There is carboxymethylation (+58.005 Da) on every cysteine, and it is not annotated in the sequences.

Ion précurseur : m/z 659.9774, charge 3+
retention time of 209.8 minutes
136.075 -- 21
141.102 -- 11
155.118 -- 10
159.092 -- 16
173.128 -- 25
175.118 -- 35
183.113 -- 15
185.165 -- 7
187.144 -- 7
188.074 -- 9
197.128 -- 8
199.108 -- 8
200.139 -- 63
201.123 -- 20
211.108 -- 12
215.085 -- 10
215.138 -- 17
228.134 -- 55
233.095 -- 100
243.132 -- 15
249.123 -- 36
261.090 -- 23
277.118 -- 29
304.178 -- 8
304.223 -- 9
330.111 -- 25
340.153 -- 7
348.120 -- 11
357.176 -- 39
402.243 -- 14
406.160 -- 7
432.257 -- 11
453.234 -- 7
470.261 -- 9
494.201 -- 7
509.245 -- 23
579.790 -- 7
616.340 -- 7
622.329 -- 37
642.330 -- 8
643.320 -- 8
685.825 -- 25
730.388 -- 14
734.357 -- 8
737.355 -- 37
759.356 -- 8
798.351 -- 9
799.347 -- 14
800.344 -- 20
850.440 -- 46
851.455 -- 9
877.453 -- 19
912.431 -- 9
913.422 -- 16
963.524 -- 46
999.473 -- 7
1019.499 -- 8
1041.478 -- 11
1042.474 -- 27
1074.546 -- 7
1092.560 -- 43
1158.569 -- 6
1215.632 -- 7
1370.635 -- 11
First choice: CVSIFPDSGHFNVDNIR
Probability: 99%
Also possible: none
Modified residues: only the fixed ones
Formula: C86H128N24O28S
Intensity explained: 29%
Backbone bonds with an ion: 10 of 16
Protein's organism: Callithrix jacchus
Neutral mass: 1976.910 Da
Cleavage: one end was not made by the enzyme
Marked peaks:
a2 233.095
y6-17^2 357.176
y1 175.118
y12^2 685.825
b3-18 330.111
b2 261.090
y7 877.453
y3 402.243
y6 730.388
b3 348.120
y12 1370.635
y13^2 759.356
y10^2 579.790
y5 616.340
int PDSGH 494.201
y10 1158.569

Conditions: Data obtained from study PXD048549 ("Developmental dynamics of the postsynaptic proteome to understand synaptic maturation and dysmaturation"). The study covers Callithrix jacchus and Mus musculus. Recorded for this sample: health: normal; time: adult; extract: postsynaptic density fraction. The peptides come from proteins digested with trypsin. The instrument in this experiment was Q Exactive HF-X; ions were fragmented by HCD.